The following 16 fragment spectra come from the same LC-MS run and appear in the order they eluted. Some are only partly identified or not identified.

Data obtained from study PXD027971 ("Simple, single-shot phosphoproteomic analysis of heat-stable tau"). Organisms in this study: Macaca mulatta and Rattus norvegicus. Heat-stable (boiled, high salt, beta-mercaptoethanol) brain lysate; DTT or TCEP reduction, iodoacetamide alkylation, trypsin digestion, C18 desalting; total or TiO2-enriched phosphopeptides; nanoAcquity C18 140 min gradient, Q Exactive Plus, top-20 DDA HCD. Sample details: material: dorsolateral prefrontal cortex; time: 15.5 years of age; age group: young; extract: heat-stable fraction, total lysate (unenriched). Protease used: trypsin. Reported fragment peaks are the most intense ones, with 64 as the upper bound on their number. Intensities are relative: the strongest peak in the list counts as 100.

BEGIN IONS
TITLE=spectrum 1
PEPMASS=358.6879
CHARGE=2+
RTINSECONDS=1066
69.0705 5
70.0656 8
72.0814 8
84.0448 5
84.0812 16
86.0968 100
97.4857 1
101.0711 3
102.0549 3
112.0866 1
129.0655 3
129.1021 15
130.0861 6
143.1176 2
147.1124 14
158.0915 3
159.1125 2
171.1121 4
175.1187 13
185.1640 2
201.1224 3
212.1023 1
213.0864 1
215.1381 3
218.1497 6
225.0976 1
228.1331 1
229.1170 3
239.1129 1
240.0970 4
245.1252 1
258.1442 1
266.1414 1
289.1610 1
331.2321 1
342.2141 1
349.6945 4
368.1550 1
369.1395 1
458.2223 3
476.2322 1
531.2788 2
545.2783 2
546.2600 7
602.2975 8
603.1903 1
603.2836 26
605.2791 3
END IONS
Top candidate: IGGAQ[Deamidated]NR
Reliability: 85%
Alternative assignments: IGGAQN[Deamidated]R (10%)
Localization is not certain.
Elemental formula: C28H49N11O11; Theoretical neutral mass: 715.3613 Da
Assigned peaks (best match):
86.0968	imm(L/I)
603.2836	y6
175.1187	y1
546.2600	y5
171.1121	b2
129.0655	int. GA
158.0915	y1-NH3
101.0711	int. GA-CO
143.1176	a2
289.1610	y2
228.1331	b3
112.0866	imm(R-NH3)
245.1252	y4 2+

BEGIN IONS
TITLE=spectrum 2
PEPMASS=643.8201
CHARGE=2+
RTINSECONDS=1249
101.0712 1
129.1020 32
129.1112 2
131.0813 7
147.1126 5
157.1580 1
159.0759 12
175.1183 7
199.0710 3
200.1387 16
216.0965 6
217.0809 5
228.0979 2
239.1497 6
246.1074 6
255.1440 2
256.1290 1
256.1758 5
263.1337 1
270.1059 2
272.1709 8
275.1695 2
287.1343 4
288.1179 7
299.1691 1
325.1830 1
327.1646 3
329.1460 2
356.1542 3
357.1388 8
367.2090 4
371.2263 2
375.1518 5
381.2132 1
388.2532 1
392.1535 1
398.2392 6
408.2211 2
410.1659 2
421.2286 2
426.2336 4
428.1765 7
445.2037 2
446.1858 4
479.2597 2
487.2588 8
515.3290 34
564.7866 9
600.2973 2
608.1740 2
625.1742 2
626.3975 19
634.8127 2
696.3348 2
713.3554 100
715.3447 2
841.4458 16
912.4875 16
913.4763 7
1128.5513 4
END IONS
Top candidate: SASQ[Deamidated]AKPESQPR
Reliability: 99%
Elemental formula: C52H87N17O21; Theoretical neutral mass: 1285.6262 Da; Source protein: Transcription elongation factor A like 5 (TCEAL5, F6XD25)
Assigned peaks:
713.3554	y6
200.1387	int. AK
912.4875	y8
841.4458	y7
159.0759	b2
564.7866	y10 2+
272.1709	y2
357.1388	b4-H2O
487.2588	y4
131.0813	a2
288.1179	int. ASQ[Deamidated]
175.1183	y1
428.1765	b5-H2O
216.0965	int. SQ
246.1074	b3
217.0809	int. SQ[Deamidated]
375.1518	b4
426.2336	int. Q[Deamidated]AKP
446.1858	b5
1128.5513	y10
199.0710	int. SQ[Deamidated]-H2O
327.1646	b7-H2O 2+
228.0979	b3-H2O
421.2286	y7 2+
600.2973	y11 2+
634.8127	precursor-H2O 2+
255.1440	y2-NH3
696.3348	y6-NH3
270.1059	int. ASQ[Deamidated]-H2O
101.0712	imm(Q)

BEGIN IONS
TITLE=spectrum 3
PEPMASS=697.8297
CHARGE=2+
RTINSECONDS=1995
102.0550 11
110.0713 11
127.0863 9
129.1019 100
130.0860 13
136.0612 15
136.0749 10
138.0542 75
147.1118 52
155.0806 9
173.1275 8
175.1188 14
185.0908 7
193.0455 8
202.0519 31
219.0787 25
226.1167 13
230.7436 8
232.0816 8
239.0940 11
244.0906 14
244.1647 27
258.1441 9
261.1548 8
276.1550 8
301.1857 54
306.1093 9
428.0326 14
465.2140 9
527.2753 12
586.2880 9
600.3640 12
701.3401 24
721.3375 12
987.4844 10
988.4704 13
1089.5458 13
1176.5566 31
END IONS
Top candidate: AM[Oxidation]STTSVSSPQ[Deamidated]PGK
Reliability: 80%
Assigned peaks:
129.1019	y1-H2O
301.1857	y3
147.1118	y1
1176.5566	y12
219.0787	b2
701.3401	y7
1089.5458	y11
988.4704	y10
130.0860	y1-NH3
527.2753	y5
155.0806	b2-CH4SO
306.1093	b3

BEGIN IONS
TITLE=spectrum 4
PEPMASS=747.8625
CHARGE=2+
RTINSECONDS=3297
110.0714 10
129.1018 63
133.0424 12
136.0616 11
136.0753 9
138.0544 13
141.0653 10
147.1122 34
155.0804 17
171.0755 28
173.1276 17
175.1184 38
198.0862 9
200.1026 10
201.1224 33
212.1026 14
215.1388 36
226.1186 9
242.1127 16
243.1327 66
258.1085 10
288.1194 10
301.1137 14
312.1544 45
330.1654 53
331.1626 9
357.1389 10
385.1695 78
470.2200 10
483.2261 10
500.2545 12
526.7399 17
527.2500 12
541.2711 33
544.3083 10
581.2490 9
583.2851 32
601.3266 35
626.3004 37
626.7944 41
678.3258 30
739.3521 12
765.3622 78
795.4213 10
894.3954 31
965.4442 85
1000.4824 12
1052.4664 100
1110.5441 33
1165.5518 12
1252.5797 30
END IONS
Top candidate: LESLSAESHRPPGD
Reliability: 99%
Elemental formula: C62H99N19O24; Theoretical neutral mass: 1493.7110 Da
Assigned peaks:
1052.4664	y10
965.4442	y9
765.3622	y7
385.1695	y4
243.1327	b2
330.1654	b3
312.1544	b3-H2O
626.7944	y12 2+
215.1388	a2
601.3266	b6
541.2711	y5
201.1224	int. SL
1110.5441	b10
583.2851	y11 2+
894.3954	y8
678.3258	y6
1252.5797	y12
526.7399	y10 2+
155.0804	int. PG
173.1276	int. SL-CO
739.3521	precursor-NH3 2+
1165.5518	y11
288.1194	y3
110.0714	imm(H)
483.2261	y9 2+

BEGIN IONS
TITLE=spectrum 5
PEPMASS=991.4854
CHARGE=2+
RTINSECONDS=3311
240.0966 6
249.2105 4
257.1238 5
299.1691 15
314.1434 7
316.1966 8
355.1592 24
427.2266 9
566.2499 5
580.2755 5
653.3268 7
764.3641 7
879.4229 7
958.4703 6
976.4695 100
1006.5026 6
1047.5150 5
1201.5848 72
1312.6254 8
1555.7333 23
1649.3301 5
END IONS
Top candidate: IGQQPQ[Deamidated]QPGAPPQQDYTK
Reliability: 75%
Alternative assignments: IGQQPQQ[Deamidated]PGAPPQQDYTK (10%)
Localization is not certain.
Assigned peaks (best match):
976.4695	y8
1201.5848	y11
355.1592	int. QPQ[Deamidated]
1555.7333	y14
299.1691	b3
427.2266	b4
1312.6254	y12-NH3
879.4229	y7
314.1434	int. GQQ
764.3641	b7-NH3
653.3268	b6
1006.5026	b10
958.4703	y8-H2O
580.2755	int. PQ[Deamidated]QPGA
1047.5150	y9
257.1238	int. QQ

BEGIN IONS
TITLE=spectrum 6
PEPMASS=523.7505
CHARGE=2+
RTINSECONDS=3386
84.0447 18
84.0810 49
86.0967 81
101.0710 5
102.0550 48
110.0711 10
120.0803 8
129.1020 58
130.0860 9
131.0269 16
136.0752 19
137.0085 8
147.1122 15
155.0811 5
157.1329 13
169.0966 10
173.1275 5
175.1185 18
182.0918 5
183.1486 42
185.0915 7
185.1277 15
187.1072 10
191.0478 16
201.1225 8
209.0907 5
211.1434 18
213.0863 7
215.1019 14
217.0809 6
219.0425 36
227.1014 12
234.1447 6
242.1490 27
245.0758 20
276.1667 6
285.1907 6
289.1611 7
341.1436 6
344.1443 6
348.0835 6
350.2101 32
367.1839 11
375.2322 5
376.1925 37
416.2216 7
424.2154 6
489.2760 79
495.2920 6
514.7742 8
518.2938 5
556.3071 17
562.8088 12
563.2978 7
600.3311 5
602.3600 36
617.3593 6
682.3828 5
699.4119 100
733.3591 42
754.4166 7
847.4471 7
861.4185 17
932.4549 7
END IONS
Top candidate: CDEPILSNR
Reliability: 99%
Elemental formula: C42H71N13O16S; Theoretical neutral mass: 1045.4862 Da
Assigned peaks:
699.4119	y6
86.0967	imm(L/I)
489.2760	y4
102.0550	imm(E)
376.1925	y3
602.3600	y5
219.0425	b2
350.2101	y6 2+
84.0447	imm(E-H2O)
175.1185	y1
191.0478	a2
289.1611	y2
348.0835	b3
682.3828	y6-NH3

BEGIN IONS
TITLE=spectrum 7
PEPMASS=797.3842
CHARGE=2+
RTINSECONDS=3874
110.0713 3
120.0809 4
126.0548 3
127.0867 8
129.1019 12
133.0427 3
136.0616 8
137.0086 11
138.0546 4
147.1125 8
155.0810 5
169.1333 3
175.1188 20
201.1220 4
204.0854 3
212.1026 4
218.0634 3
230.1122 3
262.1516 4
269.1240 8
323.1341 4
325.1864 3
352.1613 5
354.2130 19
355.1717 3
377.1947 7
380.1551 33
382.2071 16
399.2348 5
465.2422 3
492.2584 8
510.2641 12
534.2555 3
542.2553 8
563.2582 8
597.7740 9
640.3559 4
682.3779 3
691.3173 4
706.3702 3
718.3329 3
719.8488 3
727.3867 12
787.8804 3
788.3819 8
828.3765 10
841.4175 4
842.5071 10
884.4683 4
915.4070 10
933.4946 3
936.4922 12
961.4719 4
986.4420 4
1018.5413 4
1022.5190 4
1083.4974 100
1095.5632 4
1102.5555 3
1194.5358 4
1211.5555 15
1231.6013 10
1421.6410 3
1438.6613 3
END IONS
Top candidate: GPGGLQPASHQGEMAR isolated at M+1
Reliability: 99%
Elemental formula: C65H105N23O22S; Theoretical neutral mass: 1591.7525 Da; Source protein: Zinc finger piccolo-type domain-containing protein (EGK_11633, G7MIM0)
Assigned peaks:
1083.4974	y10
175.1188	y1
354.2130	a5
382.2071	b5
1211.5555	y11
510.2641	b6
915.4070	y8
828.3765	y7
597.7740	y11-NH3 2+
127.0867	a2
269.1240	b4
542.2553	y10 2+
563.2582	y5
492.2584	b6-H2O
788.3819	precursor-H2O 2+ 13C
377.1947	y3
155.0810	b2
1194.5358	y11-NH3
691.3173	y6
212.1026	b3
986.4420	y9
719.8488	y14 2+
325.1864	int. PGGL
110.0713	imm(H)
787.8804	precursor-H2O 2+

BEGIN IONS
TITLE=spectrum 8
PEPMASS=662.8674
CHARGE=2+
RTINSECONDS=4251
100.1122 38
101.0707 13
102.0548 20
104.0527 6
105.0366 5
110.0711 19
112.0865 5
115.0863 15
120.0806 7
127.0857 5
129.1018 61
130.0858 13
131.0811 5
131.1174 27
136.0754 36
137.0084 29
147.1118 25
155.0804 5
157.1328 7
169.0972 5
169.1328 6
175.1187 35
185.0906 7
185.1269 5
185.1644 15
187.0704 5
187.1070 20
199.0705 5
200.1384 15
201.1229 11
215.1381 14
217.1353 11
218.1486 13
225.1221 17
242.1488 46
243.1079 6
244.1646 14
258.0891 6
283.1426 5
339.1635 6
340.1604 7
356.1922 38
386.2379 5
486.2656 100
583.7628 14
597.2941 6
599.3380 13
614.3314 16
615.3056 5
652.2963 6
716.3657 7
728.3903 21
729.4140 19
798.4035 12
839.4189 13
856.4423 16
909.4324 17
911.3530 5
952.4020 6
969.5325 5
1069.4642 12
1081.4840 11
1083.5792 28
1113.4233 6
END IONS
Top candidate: LQNLQLQ[Deamidated]PGNAK
Reliability: 98%
Elemental formula: C57H97N17O19; Theoretical neutral mass: 1323.7147 Da; Source protein: Sterol carrier protein 2 (SCP2, G7MH13)
Assigned peaks:
486.2656	y5
129.1018	y1-H2O
242.1488	b2
356.1922	b3
1083.5792	y10
147.1118	y1
728.3903	y7
225.1221	b2-NH3
856.4423	y8
200.1384	y2-H2O
101.0707	imm(Q)
839.4189	y8-NH3
218.1486	y2
130.0858	y1-NH3
201.1229	y2-NH3
340.1604	int. PGNA
243.1079	int. GNA
339.1635	b3-NH3
969.5325	y9
615.3056	y6

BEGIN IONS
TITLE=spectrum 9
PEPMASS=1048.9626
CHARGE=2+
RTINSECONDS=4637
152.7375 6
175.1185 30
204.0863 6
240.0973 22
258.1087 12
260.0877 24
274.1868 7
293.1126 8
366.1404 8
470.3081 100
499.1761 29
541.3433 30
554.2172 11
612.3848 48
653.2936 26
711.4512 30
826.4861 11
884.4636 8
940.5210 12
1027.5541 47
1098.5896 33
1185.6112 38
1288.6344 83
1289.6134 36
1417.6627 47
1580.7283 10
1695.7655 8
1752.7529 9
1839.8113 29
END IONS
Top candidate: EQSGDYECSASNDVAAPVVR
Reliability: 99%
Elemental formula: C85H133N25O35S; Theoretical neutral mass: 2095.9117 Da
Assigned peaks:
470.3081	y4
1288.6344	y13
612.3848	y6
1027.5541	y10
1417.6627	y14
1185.6112	y12
1098.5896	y11
711.4512	y7
541.3433	y5
175.1185	y1
1839.8113	y18
499.1761	b5-H2O
260.0877	int. SGD
240.0973	b2-H2O
940.5210	y9
258.1087	b2
826.4861	y8
1580.7283	y15
1695.7655	y16
293.1126	int. YE
274.1868	y2

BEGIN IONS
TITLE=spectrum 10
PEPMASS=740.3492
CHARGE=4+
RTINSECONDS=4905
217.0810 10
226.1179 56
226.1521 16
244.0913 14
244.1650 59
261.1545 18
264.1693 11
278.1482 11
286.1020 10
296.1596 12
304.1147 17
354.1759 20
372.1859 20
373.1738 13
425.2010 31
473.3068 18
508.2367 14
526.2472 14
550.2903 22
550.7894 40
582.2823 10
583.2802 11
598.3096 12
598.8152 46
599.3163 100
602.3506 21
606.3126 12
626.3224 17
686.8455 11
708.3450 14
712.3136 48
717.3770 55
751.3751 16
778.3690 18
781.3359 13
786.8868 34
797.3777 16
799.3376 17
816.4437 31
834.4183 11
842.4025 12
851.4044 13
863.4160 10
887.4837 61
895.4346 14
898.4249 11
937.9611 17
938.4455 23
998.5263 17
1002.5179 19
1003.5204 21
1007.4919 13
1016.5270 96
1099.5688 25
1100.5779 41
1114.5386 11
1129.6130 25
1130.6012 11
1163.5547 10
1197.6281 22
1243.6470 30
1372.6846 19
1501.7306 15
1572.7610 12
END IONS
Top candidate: ATAQPPTETGESSQ[Deamidated]AEENIEAVDETKPK
Reliability: 80%
Alternative assignments: ATAQPPTETGESSQAEENIEAVDETKPK isolated at M+1 (15%)
Deamidation and a 13C precursor both add about 1 Da.
Assigned peaks (best match):
1016.5270	y9
887.4837	y8
244.1650	y2
226.1179	b3-H2O
717.3770	y6
786.8868	y14 2+
425.2010	int. PPTE
816.4437	y7
1243.6470	y11
1129.6130	y10
938.4455	y17 2+
602.3506	y5
372.1859	b4
354.1759	b4-H2O
1372.6846	y12
778.3690	b8-H2O
473.3068	y4
998.5263	y9-H2O
304.1147	int. ESS
226.1521	y2-H2O
751.3751	y13 2+
1501.7306	y13
526.2472	int. PPTET
244.0913	int. EN
851.4044	y15 2+
1572.7610	y14
296.1596	int. PPT
842.4025	y15-H2O 2+
686.8455	y12 2+
278.1482	int. PPT-H2O
286.1020	int. ESS-H2O
217.0810	int. ES

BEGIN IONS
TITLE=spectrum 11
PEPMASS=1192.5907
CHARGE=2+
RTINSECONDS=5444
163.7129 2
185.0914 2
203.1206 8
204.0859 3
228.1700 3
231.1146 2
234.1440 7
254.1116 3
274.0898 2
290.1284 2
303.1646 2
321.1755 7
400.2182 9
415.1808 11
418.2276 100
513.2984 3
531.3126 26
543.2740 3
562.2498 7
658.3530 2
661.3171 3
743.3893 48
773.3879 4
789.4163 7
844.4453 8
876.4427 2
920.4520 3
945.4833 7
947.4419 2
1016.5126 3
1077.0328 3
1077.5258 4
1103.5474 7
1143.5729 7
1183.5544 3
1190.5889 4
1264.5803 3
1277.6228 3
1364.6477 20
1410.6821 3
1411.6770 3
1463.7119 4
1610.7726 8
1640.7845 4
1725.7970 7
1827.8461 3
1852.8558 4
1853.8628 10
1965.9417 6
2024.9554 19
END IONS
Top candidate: MVKPTTDFVSSSSATTPDIPSSK isolated at M+1
Reliability: 99%
Elemental formula: C102H167N25O38S; Theoretical neutral mass: 2382.1625 Da
Assigned peaks:
418.2276	y4
743.3893	y7
531.3126	y5
1364.6477	y14
2024.9554	y20
415.1808	int. PTTD
1853.8628	b18 13C
400.2182	y4-H2O
1610.7726	y16
203.1206	a2
844.4453	y8
945.4833	y9
1725.7970	y17
562.2498	int. PTTDF
1103.5474	y11
234.1440	y2
321.1755	y3
1965.9417	b19
1190.5889	y12
1852.8558	b18
1077.5258	y21 2+ 13C
1463.7119	y15
773.3879	b7
1640.7845	b16
661.3171	int. PTTDFV
1277.6228	y13
1016.5126	y10
513.2984	y5-H2O
228.1700	int. VK
920.4520	b8
1183.5544	precursor-NH3 2+
1077.0328	y21 2+
543.2740	y11-H2O 2+
185.0914	int. PS
658.3530	b6
231.1146	b2
303.1646	y3-H2O

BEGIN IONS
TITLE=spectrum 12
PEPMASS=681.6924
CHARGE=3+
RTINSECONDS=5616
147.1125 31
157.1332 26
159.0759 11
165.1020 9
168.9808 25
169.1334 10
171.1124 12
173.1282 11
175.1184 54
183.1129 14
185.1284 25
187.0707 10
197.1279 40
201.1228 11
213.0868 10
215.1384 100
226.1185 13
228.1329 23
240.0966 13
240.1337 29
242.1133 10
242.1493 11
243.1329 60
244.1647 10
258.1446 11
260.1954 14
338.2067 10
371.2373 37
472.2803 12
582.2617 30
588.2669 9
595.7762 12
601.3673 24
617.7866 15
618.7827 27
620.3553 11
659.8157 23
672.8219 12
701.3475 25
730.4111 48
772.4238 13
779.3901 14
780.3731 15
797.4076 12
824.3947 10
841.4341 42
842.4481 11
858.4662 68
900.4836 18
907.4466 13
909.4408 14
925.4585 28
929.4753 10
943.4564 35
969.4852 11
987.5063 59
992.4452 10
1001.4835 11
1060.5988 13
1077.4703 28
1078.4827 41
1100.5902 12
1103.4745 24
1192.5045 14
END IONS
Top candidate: ELIEKN[Deamidated]SQLEQENNLLK
Reliability: 80%
Alternative assignments: ELIEKNSQ[Deamidated]LEQENNLLK (10%)
Assigned peaks (best match):
215.1384	a2
858.4662	y7
243.1329	b2
987.5063	y8
730.4111	y6
841.4341	y7-NH3
147.1125	y1
925.4585	b8-H2O
601.3673	y5
260.1954	y2
797.4076	b7-H2O
1100.5902	y9
969.4852	y8-H2O
338.2067	b3-H2O
244.1647	y4 2+

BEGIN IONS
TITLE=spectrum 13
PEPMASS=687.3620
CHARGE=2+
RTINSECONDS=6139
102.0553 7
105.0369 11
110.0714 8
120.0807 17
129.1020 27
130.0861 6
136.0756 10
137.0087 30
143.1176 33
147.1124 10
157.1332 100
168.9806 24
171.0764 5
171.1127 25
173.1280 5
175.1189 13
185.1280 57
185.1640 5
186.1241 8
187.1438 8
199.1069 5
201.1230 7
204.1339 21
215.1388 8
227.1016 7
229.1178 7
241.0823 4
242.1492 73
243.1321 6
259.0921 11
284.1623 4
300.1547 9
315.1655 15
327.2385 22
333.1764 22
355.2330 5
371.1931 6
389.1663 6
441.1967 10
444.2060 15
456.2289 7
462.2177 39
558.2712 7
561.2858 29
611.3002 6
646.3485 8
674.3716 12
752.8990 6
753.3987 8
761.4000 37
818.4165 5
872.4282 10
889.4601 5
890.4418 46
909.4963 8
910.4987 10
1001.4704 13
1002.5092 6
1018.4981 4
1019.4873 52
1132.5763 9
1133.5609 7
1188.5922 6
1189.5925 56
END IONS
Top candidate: ALGLEESLVQ[Deamidated]EGK
Reliability: 99%
Elemental formula: C59H100N14O23; Theoretical neutral mass: 1372.7086 Da
Assigned peaks:
157.1332	a2
242.1492	b3
185.1280	b2
1189.5925	y11
1019.4873	y9
890.4418	y8
462.2177	y4
761.4000	y7
143.1176	int. LG-CO
561.2858	y5
129.1020	y1-H2O
171.1127	int. LG
327.2385	a4
333.1764	y3
204.1339	y2
444.2060	y4-H2O
315.1655	y3-H2O
1001.4704	y9-H2O
674.3716	y6
259.0921	int. EE
147.1124	y1
872.4282	y8-H2O
1132.5763	y10
300.1547	int. GLE
186.1241	y2-H2O
215.1388	int. LE-CO
102.0553	imm(E)
558.2712	y10-NH3 2+
229.1178	int. VQ[Deamidated]
201.1230	int. SL
130.0861	y1-NH3
243.1321	int. LE
355.2330	b4
173.1280	int. SL-CO
241.0823	int. EE-H2O

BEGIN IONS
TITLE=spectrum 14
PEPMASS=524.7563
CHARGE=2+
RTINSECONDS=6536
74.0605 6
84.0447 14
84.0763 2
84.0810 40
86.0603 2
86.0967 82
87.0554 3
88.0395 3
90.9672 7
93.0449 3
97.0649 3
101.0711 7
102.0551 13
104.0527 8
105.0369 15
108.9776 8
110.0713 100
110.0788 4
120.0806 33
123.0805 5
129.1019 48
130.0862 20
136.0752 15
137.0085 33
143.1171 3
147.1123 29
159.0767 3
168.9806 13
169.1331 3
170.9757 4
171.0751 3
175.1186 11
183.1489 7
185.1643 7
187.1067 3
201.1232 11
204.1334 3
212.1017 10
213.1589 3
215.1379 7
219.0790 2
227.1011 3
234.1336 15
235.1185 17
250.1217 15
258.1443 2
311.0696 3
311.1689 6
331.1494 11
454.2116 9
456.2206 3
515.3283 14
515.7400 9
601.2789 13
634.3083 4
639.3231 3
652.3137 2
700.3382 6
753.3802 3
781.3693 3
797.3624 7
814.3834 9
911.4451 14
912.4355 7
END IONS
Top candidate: HPNVFGFCK
Reliability: 99%
Elemental formula: C49H69N13O11S; Theoretical neutral mass: 1047.4960 Da
Assigned peaks:
110.0713	imm(H)
129.1019	y1-H2O
84.0810	imm(K-NH3)
120.0806	imm(F)
147.1123	y1
130.0862	y1-NH3
235.1185	b2
250.1217	y2
911.4451	y8
601.2789	y5
331.1494	b3-H2O
814.3834	y7
454.2116	y4
515.7400	precursor-H2O 2+
797.3624	y7-NH3
311.1689	int. PNV
700.3382	y6
634.3083	b6-H2O
456.2206	y8 2+
87.0554	imm(N)
781.3693	b7-H2O
652.3137	b6

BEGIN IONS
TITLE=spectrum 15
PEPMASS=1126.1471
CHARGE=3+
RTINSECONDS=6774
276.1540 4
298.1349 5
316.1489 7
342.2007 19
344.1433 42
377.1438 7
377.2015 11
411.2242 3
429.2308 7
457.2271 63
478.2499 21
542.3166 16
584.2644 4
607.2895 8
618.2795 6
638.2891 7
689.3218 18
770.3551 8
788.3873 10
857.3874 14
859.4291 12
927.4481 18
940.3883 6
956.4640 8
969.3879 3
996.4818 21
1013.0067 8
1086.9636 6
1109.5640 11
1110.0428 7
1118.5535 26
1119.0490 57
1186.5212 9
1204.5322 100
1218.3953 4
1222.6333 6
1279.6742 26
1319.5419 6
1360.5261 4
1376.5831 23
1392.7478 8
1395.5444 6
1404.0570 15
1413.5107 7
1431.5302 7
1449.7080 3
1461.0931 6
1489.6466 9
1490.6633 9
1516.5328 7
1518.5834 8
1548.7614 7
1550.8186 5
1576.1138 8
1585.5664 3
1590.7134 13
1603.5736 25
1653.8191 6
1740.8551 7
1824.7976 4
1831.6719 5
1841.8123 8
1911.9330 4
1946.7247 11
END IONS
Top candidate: LLDDISN[Ammonia-loss]GYDDSEDGGHTLGDPSYSYETTEK
Reliability: 70%
Assigned peaks:
1204.5322	y10
457.2271	b4
344.1433	int. LDD
1376.5831	y12
478.2499	y4
342.2007	b3
1404.0570	y26 2+
857.3874	y7
1590.7134	y14
377.2015	y3
1489.6466	y13
1186.5212	y10-H2O
770.3551	y6
607.2895	y5
1841.8123	y17
1518.5834	b14-NH3
429.2308	a4
316.1489	int. DIS
1319.5419	y11
1395.5444	y26-NH3 2+
1824.7976	y17-NH3
276.1540	y2
1360.5261	y25 2+

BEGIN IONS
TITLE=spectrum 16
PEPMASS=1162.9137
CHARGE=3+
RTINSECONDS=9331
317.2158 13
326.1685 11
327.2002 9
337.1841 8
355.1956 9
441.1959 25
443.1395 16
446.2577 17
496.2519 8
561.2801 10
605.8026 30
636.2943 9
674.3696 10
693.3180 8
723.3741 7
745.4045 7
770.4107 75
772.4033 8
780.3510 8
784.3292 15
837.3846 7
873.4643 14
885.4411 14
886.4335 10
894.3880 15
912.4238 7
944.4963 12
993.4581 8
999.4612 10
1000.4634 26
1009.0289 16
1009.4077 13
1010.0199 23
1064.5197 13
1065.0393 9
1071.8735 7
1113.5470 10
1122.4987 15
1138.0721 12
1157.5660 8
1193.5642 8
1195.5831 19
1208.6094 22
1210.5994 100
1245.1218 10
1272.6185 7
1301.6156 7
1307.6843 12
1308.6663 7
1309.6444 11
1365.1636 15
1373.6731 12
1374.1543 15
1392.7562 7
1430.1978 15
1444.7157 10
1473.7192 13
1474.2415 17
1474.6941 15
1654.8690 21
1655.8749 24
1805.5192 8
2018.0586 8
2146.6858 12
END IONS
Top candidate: WSGPLSLQEVDEQ[Deamidated]PQHPLHVTYAGAALDELGK
Reliability: 90%
Alternative assignments: WSGPLSLQEVDEQPQ[Deamidated]HPLHVTYAGAALDELGK (5%)
Localization is not certain.
Elemental formula: C156H236N40O51; Theoretical neutral mass: 3485.7103 Da
Assigned peaks (best match):
770.4107	y15-H2O 2+
1655.8749	y16 13C
1208.6094	y12
1654.8690	y16
1195.5831	y22 2+
446.2577	y4
1009.0289	y19 2+
1365.1636	y25-NH3 2+
1430.1978	y26 2+
873.4643	y9
317.2158	y3
1473.7192	y27 2+
1064.5197	y20-H2O 2+
944.4963	y10
1138.0721	y21 2+
1373.6731	y25 2+
1307.6843	y13
1309.6444	y24 2+
1444.7157	y14
561.2801	y5
674.3696	y6
1245.1218	y23 2+
355.1956	int. SGPL
1065.0393	y20-NH3 2+
723.3741	b7-H2O
745.4045	y7
1071.8735	y30 3+